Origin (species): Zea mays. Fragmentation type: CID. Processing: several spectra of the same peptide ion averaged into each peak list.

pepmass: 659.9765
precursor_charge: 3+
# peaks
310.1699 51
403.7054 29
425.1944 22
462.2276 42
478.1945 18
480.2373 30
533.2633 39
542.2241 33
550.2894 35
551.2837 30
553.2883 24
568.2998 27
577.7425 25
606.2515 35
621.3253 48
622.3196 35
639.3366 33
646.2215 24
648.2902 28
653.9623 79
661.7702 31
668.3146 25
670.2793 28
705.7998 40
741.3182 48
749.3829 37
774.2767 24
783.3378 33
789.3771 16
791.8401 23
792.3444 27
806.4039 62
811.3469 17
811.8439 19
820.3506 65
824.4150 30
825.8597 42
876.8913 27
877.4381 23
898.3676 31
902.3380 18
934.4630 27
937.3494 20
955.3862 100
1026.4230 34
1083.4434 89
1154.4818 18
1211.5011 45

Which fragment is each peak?
955.39: y8; 1083.44: y10; 653.96: prec-18(3+); 820.35: y17(2+); 806.40: b9-18; 310.17: y2; 741.32: y15(2+); 621.33: b7-18; 1211.50: y12; 825.86: b18-18(2+); 705.80: y14(2+); 749.38: b8-18; 622.32: b7-18+i; 550.29: b6-18; 606.25: y12(2+); 1026.42: y9; 542.22: y10(2+); 639.34: b7; 783.34: y6; 661.77: y13-17(2+); 898.37: y7; 480.24: b5-17; 824.42: b9; 670.28: y13(2+); 934.46: b11-18; 792.34: y16(2+)+i; 568.30: b6; 876.89: y18(2+); 577.74: y11(2+); 668.31: y5; 553.29: y4; 791.84: y16(2+); 877.44: b10-18; 425.19: y3; 811.84: y17-17(2+); 1154.48: y11; 478.19: y8(2+); 811.35: y17-18(2+)

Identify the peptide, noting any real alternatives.
QPIGTAAQGAGAGDDDKDYK
Conf.: secure

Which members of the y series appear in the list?
y2, y3, y4, y5, y6, y7, y8, y9, y10, y11, y12, y13, y14, y15, y16, y17 and y18.